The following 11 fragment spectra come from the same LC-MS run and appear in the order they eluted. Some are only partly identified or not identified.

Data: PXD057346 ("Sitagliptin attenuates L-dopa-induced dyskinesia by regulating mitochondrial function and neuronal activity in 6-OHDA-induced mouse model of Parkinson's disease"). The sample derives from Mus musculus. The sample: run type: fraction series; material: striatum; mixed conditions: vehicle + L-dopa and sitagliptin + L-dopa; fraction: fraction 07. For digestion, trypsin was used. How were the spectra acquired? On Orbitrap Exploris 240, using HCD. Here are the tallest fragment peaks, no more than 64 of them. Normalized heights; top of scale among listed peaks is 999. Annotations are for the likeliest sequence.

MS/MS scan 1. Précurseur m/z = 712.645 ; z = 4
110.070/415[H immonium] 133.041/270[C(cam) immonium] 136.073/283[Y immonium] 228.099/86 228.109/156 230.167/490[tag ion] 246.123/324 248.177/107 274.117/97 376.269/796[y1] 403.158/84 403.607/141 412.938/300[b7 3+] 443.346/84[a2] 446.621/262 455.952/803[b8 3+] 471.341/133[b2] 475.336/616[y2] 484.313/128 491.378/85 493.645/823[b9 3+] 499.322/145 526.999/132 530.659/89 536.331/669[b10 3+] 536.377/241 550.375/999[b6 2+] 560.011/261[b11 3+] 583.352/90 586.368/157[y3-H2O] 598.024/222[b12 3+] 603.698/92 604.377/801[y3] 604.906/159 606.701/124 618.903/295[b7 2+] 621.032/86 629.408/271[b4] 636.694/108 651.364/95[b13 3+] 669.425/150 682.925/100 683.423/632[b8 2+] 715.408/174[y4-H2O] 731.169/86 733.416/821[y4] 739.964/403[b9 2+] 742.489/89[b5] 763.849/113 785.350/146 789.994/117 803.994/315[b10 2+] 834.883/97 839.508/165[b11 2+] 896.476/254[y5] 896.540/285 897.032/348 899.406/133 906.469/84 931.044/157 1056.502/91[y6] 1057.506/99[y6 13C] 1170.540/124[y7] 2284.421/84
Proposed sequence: K[TMT6plex]LTGIK[TMT6plex]HELQANC[Carbamidomethyl]YEEVK[TMT6plex]
P(correct): 0.75
Next best: [TMT6plex]-KLTGIK[TMT6plex]HELQANC[Carbamidomethyl]YEEVK[TMT6plex] [0.25]
Positional isomers that this scan does not fully resolve.

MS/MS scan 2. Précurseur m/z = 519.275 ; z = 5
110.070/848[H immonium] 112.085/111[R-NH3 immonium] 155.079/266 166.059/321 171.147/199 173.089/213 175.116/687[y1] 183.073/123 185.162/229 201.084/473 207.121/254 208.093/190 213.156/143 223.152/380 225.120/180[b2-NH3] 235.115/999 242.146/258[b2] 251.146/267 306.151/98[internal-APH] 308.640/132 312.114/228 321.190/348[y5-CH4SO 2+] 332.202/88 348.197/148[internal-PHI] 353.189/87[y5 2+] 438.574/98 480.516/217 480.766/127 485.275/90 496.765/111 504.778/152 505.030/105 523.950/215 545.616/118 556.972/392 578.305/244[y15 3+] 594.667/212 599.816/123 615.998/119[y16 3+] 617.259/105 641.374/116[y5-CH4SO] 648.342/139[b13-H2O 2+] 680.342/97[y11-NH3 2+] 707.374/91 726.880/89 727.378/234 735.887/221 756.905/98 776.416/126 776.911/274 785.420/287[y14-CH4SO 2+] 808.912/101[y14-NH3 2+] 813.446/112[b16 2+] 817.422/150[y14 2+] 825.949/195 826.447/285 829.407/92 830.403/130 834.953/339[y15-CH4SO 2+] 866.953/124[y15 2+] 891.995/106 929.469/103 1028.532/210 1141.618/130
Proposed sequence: LQAEAPHIVVGTPGRVFDM[Oxidation]LNRR
P(correct): 0.85

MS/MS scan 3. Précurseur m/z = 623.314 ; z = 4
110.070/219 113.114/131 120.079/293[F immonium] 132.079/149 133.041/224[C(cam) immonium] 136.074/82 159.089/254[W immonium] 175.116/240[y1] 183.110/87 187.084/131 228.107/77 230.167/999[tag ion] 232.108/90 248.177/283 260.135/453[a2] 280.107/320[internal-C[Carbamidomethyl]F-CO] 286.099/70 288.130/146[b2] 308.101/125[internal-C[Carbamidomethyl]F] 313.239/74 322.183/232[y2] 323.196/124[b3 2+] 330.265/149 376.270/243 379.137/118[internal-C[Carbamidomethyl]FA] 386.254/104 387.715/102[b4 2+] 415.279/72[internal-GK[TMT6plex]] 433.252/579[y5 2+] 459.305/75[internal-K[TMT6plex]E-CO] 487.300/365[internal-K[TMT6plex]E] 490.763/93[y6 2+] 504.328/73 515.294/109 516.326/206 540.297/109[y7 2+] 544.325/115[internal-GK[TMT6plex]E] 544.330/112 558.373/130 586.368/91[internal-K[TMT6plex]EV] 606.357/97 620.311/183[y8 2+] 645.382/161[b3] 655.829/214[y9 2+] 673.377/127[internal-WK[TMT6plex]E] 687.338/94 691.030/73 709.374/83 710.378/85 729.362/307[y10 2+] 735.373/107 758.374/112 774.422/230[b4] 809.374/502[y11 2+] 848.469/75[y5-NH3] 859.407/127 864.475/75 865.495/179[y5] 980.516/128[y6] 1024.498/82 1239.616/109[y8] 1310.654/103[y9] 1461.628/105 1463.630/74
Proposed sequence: TWK[TMT6plex]EVC[Carbamidomethyl]FAC[Carbamidomethyl]VDGK[TMT6plex]EFR
P(correct): 0.99

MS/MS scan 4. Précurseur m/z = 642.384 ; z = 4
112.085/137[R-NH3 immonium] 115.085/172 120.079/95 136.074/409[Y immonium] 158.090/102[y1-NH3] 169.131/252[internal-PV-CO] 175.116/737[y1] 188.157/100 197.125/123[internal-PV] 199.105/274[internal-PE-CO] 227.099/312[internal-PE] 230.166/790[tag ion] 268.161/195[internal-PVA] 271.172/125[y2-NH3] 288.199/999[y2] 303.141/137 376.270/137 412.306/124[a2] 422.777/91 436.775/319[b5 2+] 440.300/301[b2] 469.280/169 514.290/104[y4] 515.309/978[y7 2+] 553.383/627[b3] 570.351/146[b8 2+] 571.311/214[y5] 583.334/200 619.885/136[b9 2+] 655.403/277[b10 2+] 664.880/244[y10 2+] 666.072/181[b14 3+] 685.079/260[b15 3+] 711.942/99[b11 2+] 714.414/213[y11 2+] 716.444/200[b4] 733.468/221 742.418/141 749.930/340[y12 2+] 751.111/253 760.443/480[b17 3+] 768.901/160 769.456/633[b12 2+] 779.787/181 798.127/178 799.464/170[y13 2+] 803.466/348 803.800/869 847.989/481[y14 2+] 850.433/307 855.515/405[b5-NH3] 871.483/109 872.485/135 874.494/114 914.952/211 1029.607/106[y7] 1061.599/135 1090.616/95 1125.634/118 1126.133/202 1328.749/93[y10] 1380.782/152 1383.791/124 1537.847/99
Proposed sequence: [TMT6plex]-PILYRPVAVALDTK[TMT6plex]GPEIR
P(correct): 0.99

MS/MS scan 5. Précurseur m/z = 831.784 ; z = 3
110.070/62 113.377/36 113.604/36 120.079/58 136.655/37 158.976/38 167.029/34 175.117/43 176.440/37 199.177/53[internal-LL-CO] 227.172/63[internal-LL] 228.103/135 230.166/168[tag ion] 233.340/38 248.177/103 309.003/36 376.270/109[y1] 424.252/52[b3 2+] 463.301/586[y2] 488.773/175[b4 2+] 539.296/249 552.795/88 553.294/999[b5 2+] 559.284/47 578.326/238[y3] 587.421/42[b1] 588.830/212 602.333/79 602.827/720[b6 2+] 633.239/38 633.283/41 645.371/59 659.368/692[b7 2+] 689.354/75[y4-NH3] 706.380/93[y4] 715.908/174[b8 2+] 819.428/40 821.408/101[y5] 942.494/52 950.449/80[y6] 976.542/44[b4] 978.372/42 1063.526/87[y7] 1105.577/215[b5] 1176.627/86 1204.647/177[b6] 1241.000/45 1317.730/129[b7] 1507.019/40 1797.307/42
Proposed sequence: [TMT6plex]-K[TMT6plex]MEEEVLLLEDQN[Deamidated]SK[TMT6plex]
P(correct): 0.99

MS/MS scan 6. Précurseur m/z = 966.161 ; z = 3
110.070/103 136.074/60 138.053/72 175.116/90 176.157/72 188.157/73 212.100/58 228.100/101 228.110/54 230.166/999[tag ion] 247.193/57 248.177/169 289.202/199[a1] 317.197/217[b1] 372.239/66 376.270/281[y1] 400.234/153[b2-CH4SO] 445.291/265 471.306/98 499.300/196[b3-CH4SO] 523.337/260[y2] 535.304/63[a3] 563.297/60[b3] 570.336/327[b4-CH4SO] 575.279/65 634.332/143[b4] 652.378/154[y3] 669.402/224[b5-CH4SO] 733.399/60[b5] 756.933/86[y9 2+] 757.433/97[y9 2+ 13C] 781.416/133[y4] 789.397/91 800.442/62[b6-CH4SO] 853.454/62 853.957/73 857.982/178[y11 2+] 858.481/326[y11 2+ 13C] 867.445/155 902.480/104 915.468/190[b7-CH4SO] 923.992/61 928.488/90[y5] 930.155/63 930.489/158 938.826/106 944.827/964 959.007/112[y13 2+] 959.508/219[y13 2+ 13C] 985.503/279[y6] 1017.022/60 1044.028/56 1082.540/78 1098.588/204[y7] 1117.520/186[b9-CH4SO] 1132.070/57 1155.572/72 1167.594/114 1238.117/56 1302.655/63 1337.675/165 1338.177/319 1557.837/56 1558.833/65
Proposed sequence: [TMT6plex]-SM[Oxidation]VAVMDSDTTGK[TMT6plex]LGFEEFK[TMT6plex] isolated at M+1
P(correct): 0.99

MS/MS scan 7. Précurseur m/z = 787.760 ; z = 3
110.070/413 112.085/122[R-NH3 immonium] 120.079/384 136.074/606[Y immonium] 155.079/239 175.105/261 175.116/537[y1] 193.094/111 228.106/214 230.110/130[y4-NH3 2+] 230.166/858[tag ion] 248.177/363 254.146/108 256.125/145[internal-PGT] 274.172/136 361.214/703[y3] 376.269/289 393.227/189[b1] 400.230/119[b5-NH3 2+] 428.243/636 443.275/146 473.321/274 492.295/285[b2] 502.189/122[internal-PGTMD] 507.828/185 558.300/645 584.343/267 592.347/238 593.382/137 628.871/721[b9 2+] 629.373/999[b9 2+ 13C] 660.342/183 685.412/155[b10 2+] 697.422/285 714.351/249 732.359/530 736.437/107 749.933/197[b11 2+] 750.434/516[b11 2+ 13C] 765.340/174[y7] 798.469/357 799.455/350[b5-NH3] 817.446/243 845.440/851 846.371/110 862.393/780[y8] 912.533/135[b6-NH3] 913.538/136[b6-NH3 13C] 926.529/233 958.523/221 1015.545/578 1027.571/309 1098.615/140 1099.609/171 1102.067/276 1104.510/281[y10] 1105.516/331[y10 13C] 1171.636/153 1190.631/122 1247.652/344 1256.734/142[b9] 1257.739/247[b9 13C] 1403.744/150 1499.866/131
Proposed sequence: [TMT6plex]-YVPRAILVDLEPGTMDSVR isolated at M+1
P(correct): 0.90

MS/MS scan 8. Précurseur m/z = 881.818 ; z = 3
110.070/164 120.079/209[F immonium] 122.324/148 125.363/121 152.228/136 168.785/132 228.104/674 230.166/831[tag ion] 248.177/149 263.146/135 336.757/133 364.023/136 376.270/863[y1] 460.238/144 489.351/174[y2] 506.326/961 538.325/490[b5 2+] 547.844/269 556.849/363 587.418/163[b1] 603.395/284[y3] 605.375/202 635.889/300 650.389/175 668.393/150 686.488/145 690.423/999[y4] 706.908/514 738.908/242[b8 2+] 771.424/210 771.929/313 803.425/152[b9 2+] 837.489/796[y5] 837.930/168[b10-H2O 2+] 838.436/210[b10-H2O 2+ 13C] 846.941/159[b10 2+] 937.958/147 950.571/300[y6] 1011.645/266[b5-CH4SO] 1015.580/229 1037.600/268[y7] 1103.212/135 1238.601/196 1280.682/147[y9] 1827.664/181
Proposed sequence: [TMT6plex]-K[TMT6plex]LM[Oxidation]LDTWNESIFSNIK[TMT6plex] isolated at M+1
P(correct): 0.99

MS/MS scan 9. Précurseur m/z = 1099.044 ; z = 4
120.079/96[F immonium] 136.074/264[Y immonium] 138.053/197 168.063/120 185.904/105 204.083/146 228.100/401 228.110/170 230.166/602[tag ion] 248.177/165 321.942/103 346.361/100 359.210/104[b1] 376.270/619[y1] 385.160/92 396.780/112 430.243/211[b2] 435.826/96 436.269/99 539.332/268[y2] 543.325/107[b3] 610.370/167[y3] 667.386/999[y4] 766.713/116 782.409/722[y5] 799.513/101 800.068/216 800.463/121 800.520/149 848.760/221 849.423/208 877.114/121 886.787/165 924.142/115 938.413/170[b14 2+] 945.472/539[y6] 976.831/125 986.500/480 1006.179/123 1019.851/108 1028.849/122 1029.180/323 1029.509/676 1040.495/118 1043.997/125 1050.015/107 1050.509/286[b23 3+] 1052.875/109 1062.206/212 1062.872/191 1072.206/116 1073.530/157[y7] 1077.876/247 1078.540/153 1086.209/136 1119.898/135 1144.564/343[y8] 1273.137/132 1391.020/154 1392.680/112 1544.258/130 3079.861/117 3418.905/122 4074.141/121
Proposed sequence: [TMT6plex]-EAINQGM[Oxidation]DEELERDEK[TMT6plex]VFLLGEEVAQYDGAYK[TMT6plex] isolated at M+1
P(correct): 0.85

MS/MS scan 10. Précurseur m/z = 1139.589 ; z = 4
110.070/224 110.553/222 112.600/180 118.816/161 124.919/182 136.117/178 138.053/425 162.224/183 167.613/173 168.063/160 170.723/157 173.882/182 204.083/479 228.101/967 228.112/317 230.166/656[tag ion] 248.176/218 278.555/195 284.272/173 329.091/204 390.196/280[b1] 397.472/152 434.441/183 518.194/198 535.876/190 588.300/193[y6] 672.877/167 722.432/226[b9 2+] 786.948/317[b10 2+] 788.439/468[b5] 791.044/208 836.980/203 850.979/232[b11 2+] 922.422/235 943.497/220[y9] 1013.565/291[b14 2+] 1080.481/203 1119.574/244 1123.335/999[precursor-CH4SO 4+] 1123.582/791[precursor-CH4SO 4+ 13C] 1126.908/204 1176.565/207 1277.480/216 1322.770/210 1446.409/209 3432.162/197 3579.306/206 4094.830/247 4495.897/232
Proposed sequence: [TMT6plex]-C[Carbamidomethyl]ATILLQGK[TMT6plex]EQPLDEEM[Oxidation]K[TMT6plex]EAFQNAYLELGGLGER isolated at M+1
P(correct): 0.60

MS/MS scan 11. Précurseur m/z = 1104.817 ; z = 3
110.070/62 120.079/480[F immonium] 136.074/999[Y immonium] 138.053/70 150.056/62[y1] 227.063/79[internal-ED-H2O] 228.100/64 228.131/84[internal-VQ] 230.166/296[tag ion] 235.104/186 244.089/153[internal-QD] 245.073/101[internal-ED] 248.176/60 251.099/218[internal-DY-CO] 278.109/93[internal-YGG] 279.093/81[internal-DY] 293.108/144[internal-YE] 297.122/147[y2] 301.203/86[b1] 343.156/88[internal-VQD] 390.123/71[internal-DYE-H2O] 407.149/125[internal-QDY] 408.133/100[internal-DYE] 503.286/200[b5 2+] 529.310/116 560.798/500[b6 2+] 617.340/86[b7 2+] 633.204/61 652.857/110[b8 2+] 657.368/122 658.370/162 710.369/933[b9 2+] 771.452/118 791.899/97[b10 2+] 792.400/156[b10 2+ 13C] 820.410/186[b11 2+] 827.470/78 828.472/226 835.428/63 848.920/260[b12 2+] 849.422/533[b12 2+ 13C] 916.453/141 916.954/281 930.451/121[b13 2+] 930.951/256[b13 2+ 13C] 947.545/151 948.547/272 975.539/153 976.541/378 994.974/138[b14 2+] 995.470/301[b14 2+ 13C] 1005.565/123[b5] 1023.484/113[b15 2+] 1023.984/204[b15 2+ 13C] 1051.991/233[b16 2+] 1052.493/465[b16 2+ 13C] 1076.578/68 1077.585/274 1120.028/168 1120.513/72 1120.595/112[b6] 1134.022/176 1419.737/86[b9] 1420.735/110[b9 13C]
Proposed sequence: [TMT6plex]-ATMK[TMT6plex]DDLADYGGYEGGYVQDYEDFM isolated at M+1
P(correct): 0.98